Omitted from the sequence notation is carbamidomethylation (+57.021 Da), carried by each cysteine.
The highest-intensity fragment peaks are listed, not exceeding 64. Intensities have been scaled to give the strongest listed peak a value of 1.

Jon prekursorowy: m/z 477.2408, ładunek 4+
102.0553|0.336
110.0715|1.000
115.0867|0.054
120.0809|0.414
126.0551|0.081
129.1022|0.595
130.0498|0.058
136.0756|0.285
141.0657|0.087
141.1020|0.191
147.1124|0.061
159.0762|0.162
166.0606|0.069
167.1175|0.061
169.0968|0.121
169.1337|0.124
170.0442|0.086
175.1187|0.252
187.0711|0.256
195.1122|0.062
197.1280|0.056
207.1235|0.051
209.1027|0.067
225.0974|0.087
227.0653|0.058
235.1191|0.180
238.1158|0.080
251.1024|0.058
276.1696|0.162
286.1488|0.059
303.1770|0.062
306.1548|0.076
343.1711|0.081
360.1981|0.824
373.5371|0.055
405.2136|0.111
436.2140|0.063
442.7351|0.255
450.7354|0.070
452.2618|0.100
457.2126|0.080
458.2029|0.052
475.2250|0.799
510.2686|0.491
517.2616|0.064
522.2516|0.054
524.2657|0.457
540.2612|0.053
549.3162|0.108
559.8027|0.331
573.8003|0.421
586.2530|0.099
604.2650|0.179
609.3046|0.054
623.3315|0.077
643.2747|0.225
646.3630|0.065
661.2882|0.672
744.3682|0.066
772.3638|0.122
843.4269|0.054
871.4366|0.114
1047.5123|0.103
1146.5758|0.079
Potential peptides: {"FKEAITHGYVVGEDGQR": "almost certain"}
Mods: none
Theoretical neutral mass: 1904.9381 Da
Precursor mass error: -2.1 ppm
Explained intensity: 64%
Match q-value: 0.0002
Assigned peaks:
102.0553|0.336 immonium E
110.0715|1.000 immonium H
115.0867|0.054 ?
120.0809|0.414 immonium F
126.0551|0.081 ?
129.1022|0.595 ?
130.0498|0.058 ?
136.0756|0.285 immonium Y
141.0657|0.087 ?
141.1020|0.191 ?
147.1124|0.061 ?
159.0762|0.162 GE-CO internal
166.0606|0.069 ?
167.1175|0.061 ?
169.0968|0.121 ?
169.1337|0.124 ?
170.0442|0.086 ?
175.1187|0.252 y1
187.0711|0.256 GE internal
195.1122|0.062 ?
197.1280|0.056 ?
207.1235|0.051 ?
209.1027|0.067 ?
225.0974|0.087 ?
227.0653|0.058 ?
235.1191|0.180 ?
238.1158|0.080 y4++
251.1024|0.058 ?
276.1696|0.162 b2
286.1488|0.059 y2-NH3
303.1770|0.062 y2
306.1548|0.076 ?
343.1711|0.081 y3-NH3
360.1981|0.824 y3
373.5371|0.055 ?
405.2136|0.111 b3
436.2140|0.063 ?
442.7351|0.255 b8++
450.7354|0.070 ?
452.2618|0.100 ?
457.2126|0.080 y4-H2O
458.2029|0.052 y4-NH3
475.2250|0.799 y4
510.2686|0.491 ?
517.2616|0.064 ?
522.2516|0.054 ?
524.2657|0.457 b9++
540.2612|0.053 y10++
549.3162|0.108 ?
559.8027|0.331 ?
573.8003|0.421 b10++
586.2530|0.099 y5-H2O
604.2650|0.179 y5
609.3046|0.054 ?
623.3315|0.077 b11++
643.2747|0.225 y6-H2O
646.3630|0.065 ?
661.2882|0.672 y6
744.3682|0.066 ?
772.3638|0.122 ?
843.4269|0.054 ?
871.4366|0.114 ?
1047.5123|0.103 ?
1146.5758|0.079 ?

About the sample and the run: The specimen is from Aedes aegypti aegypti. Recorded for this sample: material: eggshell from mature ovarian follicles; extract: 6 M guanidine hydrochloride extraction, gel band; time: 4 days after blood meal. The digesting enzyme was trypsin. Spectrometer: Q Exactive Plus.